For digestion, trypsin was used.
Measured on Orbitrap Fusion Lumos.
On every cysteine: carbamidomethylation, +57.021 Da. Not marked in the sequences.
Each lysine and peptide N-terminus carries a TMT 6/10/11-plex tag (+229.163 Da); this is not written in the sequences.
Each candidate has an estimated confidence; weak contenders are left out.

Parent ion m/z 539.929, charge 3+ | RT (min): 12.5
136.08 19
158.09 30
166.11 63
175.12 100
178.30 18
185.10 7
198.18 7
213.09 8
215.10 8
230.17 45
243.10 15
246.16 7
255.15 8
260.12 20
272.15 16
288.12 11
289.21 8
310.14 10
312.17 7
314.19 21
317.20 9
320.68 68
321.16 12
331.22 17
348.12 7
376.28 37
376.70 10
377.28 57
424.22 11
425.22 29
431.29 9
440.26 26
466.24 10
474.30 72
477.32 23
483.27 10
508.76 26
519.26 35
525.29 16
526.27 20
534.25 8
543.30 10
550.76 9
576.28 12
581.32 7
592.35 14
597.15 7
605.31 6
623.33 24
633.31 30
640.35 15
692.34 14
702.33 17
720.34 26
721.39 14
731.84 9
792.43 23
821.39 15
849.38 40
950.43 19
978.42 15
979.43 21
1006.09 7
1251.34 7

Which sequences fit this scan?
SSDGGSEEPPDRR
Reliability: 99%

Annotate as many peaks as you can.
175.12,y1
331.22,y2
166.11,y2^2
543.30,y4
272.15,y4^2
640.35,y5
320.68,y5^2
317.20,b1
519.26,b3
576.28,b4
633.31,b5
720.34,b6
849.38,b7
978.42,b8
158.09,y1-17
314.19,y2-17
525.29,y4-18
526.27,y4-17
623.33,y5-17
312.17,y5-17^2
702.33,b6-18
289.21,a1
605.31,a5
692.34,a6
821.39,a7
950.43,a8
534.25,precursor-17^3
213.09,int. PD
310.14,int. PPD
466.24,int. PPDR
230.17,intact tag

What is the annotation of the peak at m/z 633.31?
m/z 633.31 = b5; the first 5 residues (SSDGG), charge 1+.

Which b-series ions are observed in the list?
b1, b3, b4, b5, b6, b7 and b8.